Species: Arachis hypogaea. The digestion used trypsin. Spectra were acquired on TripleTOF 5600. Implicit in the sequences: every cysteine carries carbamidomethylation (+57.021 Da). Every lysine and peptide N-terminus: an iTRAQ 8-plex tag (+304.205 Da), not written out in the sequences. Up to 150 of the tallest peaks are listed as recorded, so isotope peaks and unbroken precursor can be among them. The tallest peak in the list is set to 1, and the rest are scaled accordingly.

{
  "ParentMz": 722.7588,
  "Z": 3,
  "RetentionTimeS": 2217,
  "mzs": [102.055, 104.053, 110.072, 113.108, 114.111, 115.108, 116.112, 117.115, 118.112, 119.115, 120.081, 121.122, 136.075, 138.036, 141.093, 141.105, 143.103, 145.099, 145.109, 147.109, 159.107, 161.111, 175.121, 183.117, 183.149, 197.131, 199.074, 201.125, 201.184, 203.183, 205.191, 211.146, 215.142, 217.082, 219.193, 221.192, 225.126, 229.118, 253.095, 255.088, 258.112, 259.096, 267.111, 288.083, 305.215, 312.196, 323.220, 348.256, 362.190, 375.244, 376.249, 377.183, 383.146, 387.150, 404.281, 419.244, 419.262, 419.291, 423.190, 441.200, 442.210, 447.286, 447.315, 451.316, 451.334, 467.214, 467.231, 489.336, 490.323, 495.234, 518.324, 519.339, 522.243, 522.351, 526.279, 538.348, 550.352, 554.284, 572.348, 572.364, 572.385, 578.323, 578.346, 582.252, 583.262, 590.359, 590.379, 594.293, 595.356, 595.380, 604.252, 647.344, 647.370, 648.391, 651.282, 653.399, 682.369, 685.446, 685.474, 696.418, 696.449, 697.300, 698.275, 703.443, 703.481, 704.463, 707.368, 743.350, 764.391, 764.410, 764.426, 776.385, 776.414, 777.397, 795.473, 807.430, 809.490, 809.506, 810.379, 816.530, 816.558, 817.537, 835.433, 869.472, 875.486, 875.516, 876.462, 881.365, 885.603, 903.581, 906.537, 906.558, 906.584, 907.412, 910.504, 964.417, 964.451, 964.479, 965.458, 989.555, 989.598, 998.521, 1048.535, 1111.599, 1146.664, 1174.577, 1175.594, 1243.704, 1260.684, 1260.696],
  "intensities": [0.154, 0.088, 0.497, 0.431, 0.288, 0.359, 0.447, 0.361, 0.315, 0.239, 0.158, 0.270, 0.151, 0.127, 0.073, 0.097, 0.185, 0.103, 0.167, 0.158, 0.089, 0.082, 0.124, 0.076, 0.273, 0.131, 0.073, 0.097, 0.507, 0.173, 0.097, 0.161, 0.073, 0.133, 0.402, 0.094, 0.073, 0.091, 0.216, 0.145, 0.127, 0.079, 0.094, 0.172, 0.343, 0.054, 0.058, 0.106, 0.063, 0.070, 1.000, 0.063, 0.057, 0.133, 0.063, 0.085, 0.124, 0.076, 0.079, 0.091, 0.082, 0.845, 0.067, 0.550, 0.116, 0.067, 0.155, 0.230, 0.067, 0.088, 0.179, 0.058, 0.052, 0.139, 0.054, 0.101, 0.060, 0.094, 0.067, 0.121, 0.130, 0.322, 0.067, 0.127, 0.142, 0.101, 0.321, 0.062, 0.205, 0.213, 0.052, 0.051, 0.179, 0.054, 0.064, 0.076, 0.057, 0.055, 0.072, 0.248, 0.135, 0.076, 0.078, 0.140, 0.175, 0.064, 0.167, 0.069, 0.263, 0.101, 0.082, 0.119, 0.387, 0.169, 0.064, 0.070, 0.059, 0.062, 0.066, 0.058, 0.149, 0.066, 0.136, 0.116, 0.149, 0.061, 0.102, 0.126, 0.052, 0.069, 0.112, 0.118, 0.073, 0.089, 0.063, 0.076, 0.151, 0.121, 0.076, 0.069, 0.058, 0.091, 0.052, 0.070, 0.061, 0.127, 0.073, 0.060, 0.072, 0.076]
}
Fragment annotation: 376.249 b1 | 451.316 y1 | 116.112 reporter | 113.108 reporter | 117.115 reporter | 115.108 reporter | 305.215 intact tag | 590.379 b3 | 118.112 reporter | 114.111 reporter | 121.122 reporter | 696.418 y4 | 119.115 reporter | 489.336 b2 | 595.380 y3 | 102.055 immonium E | 816.558 b5 | 572.364 b3-H2O | 906.558 y6 | 348.256 a1 | 538.348 y2 | 1260.696 b9 | 903.581 b6 | 578.346 y3-NH3 | 809.506 y5 | 1146.664 b8 | 1243.704 b9-NH3 | 685.446 b4-H2O
Best candidate: AITILSENNPLTGSK [99%]
Formula: C81[13C]14H164N24[15N]2O30; Error: +1.3 ppm; Backbone bonds with an ion: 12 of 14; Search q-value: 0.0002; Residues whose order the peaks leave open: E7-N8
Further peaks fit a co-eluting peptide: AAMEGAEVGDDVLEHDPTAFHLESEMAK (5+, m/z 722.36): 447.286 b2 | 522.351 y2 | 578.323 b3 | 653.399 y3 | 707.368 b4 | 764.391 b5 | 835.433 b6 | 869.472 y5 | 1111.599 y7